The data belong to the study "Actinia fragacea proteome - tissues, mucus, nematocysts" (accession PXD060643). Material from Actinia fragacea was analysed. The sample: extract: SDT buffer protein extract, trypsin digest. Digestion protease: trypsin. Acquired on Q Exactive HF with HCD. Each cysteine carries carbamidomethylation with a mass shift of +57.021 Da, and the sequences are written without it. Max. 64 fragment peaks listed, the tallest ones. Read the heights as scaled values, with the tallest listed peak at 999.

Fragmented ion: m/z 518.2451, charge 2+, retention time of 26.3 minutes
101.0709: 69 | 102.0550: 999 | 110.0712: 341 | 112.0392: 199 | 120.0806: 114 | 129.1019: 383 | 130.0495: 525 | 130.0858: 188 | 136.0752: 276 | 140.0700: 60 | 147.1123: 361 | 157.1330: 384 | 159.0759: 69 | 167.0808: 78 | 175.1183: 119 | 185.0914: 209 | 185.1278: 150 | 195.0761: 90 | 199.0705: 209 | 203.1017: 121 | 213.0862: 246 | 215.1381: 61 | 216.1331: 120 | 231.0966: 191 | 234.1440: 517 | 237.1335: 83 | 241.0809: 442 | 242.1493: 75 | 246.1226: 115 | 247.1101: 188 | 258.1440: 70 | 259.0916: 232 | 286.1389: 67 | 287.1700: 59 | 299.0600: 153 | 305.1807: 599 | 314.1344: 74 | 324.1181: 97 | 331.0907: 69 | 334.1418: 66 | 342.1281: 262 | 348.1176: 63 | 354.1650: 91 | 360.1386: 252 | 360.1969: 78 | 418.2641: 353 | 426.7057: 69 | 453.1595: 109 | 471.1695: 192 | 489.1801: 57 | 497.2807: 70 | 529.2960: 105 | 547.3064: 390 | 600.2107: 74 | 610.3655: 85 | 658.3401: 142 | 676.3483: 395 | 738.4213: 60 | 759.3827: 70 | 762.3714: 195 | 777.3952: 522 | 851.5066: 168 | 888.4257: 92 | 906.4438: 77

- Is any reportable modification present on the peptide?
  Yes, record acetylation on the N-terminus.

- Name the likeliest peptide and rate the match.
  (ac)-SETEELASK 99%

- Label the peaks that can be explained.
  a1+ 102.0550
y1-H2O+ 129.1019
b1+ 130.0495
y1-NH3+ 130.0858
y1+ 147.1123
AS internal 159.0759
y2-H2O+ 216.1331
a2+ 231.0966
y2+ 234.1440
b2-H2O+ 241.0809
b2+ 259.0916
y3-H2O+ 287.1700
y3+ 305.1807
b3-H2O+ 342.1281
b3+ 360.1386
y4+ 418.2641
b4-H2O+ 471.1695
b4+ 489.1801
y5-H2O+ 529.2960
y5+ 547.3064
b5-H2O+ 600.2107
y6-H2O+ 658.3401
y6+ 676.3483
y7-H2O+ 759.3827
y7+ 777.3952
y8-H2O+ 888.4257
y8+ 906.4438
Looks chimeric with: AILQIHVNK [z=2] - b2+ 185.1278, y4+ 497.2807, y5+ 610.3655, y6+ 738.4213, y7+ 851.5066